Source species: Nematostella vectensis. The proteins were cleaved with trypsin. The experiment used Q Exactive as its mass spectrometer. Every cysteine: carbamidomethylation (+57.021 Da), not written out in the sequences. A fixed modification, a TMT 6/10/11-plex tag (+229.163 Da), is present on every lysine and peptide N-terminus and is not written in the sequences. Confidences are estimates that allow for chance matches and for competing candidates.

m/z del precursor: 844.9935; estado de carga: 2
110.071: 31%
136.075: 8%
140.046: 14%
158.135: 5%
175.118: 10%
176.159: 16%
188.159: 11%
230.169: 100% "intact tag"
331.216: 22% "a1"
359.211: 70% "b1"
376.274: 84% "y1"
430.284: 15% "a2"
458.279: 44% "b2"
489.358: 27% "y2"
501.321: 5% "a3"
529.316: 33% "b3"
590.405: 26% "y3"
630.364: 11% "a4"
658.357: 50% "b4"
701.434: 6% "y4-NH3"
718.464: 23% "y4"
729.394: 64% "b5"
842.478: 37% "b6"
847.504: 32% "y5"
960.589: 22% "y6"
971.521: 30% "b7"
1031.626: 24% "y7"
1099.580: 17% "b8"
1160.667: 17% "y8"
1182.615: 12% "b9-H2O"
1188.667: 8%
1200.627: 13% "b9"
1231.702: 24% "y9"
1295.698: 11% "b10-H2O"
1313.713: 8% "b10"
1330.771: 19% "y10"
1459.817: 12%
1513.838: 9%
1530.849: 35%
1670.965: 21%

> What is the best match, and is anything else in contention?
1. EVAEAIEQTIK - 99%